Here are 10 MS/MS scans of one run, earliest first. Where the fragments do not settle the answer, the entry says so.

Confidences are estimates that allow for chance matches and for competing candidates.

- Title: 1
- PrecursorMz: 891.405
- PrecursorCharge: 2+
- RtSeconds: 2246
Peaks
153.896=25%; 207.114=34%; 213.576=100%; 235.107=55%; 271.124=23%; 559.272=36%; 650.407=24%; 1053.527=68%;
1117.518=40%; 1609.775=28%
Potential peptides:
  AYVDDTPAEQM[Oxidation]K[Acetyl]AER	60%
  anything else	40%
Annotated peaks: a2 207.11, b2 235.11, y9++ 559.27, y9-CH4SO 1053.53, y9 1117.52

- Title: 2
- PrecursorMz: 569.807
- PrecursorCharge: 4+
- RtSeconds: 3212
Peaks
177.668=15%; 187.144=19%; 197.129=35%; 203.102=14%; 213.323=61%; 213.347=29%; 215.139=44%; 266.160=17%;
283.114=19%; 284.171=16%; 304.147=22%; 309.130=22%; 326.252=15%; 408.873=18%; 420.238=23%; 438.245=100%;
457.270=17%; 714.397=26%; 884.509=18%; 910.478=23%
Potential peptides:
  LTEIINTQHENVK[Acetyl]YLPGHK	90%
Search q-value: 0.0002
Annotated peaks: a2 187.14, b2-H2O 197.13, b2 215.14, y2-H2O 266.16, y2 284.17, y4-H2O 420.24, y4 438.25, b4 457.27, y6 714.40, y7 884.51, y15++ 910.48

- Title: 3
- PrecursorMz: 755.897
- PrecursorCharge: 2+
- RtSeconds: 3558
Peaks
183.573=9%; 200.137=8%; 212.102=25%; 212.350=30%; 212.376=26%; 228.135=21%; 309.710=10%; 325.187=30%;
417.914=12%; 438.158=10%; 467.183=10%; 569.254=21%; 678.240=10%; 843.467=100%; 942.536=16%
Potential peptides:
  EDPNLVPSISNK[Acetyl]R	60%
  anything else	40%
Annotated peaks: NL-CO internal 200.14, PN internal 212.10, NL internal 228.14, PNL internal 325.19, b4-H2O 438.16, b5 569.25, y7 843.47, y8 942.54

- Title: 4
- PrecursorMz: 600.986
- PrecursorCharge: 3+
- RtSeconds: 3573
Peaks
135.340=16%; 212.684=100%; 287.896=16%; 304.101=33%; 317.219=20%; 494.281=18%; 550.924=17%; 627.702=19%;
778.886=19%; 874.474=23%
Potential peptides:
  SIHSFQNLGIQC[Carbamidomethyl]VK[Acetyl]K	55%
  SIHSFQNLGIQC[Carbamidomethyl]VKK[Acetyl]	5%
  anything else	40%
Positional isomers that this scan does not fully resolve.
Annotated peaks, taking the likeliest candidate: y2 317.22, y8++ 494.28, y7 874.47

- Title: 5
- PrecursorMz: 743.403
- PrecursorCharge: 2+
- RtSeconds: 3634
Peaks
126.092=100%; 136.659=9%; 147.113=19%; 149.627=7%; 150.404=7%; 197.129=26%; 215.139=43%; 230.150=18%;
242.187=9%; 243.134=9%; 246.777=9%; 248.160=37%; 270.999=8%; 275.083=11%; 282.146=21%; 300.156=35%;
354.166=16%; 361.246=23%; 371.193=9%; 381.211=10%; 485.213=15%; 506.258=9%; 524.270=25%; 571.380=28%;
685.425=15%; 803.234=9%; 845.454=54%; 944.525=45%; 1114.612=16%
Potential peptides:
  ELEK[Acetyl]VC[Carbamidomethyl]NPIITK	99%
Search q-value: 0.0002
Annotated peaks: Imm-K(ac)-NH3 126.09, y1 147.11, a2 215.14, y2-H2O 230.15, b2 243.13, y2 248.16, C[Carbamidomethyl]N internal 275.08, EK[Acetyl]-H2O internal 282.15, EK[Acetyl] internal 300.16, b3-H2O 354.17, y3 361.25, b4-H2O 524.27, y5 571.38, y6 685.43, y7 845.45, y8 944.53

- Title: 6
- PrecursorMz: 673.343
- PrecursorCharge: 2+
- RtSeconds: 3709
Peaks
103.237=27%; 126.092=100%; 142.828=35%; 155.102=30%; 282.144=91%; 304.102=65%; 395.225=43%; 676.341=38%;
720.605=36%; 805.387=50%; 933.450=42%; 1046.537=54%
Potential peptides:
  EK[Acetyl]LQEEMLQR	85%
  anything else	15%
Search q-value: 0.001
Annotated peaks: Imm-K(ac)-NH3 126.09, b2-H2O 282.14, b3-H2O 395.23, y5 676.34, y6 805.39, y7 933.45, y8 1046.54

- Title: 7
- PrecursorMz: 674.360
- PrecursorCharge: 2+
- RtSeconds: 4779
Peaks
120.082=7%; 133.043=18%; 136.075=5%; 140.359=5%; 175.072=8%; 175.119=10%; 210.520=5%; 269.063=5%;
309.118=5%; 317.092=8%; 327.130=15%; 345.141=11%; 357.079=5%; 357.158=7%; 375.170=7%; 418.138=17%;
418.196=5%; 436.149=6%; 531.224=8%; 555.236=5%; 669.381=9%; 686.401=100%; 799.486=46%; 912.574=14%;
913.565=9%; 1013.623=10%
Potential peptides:
  SSC[Carbamidomethyl]TIIPLMK[Acetyl]R	99%
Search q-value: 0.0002
Annotated peaks: Imm-C(cam) 133.04, b2 175.07, y1 175.12, b3-H2O 317.09, C[Carbamidomethyl]TI-H2O internal 357.16, C[Carbamidomethyl]TI internal 375.17, b4-H2O 418.14, b4 436.15, b5-H2O 531.22, y5-NH3 669.38, y5 686.40, y6 799.49, y7 912.57, y8 1013.62

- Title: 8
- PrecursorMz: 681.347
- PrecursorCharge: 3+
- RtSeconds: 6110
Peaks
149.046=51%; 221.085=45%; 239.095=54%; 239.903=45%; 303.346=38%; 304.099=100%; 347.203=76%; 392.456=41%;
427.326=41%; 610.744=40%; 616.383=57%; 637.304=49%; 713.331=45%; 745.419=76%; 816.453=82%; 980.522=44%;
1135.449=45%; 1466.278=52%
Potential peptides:
  FGFPEGSVELYAEK[Acetyl]VATR	60%
  anything else	40%
Annotated peaks: y3 347.20, y5 616.38, y6 745.42, y7 816.45

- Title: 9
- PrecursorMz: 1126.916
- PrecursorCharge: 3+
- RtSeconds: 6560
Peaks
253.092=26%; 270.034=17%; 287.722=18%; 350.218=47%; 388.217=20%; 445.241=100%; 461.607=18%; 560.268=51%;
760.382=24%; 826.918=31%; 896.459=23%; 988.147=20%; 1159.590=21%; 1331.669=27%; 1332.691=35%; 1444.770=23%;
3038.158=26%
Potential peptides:
  VIHDNFGIVEGLMTTVHAITATQK[Acetyl]TVDGPSGK	90%
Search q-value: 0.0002
Annotated peaks: HD internal 253.09, b3 350.22, y4 388.22, y5 445.24, y6 560.27, y8 760.38, y16++ 826.92, b8 896.46, y11 1159.59, y13 1331.67, y14 1444.77

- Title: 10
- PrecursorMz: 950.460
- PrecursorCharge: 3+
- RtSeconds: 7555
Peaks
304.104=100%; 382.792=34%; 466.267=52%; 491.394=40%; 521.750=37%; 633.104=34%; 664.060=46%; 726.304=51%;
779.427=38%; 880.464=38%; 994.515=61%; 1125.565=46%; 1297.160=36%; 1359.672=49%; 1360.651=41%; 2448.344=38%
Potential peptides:
  DGNNTQLSK[Acetyl]TEFLSFMNTELAAFTK	90%
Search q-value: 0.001
Annotated peaks: y4 466.27, b7-NH3 726.30, y7 779.43, y8 880.46, y9 994.52, y10 1125.57, y12 1359.67

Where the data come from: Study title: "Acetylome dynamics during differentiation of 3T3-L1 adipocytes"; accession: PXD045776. The sample comes from Mus musculus. Sample conditions: strain: 3T3-L1; material: differentiating adipocyte cells; extract: acetyl-lysine peptide immunoaffinity enrichment. Digested with trypsin. Acquisition instrument: Q Exactive HF.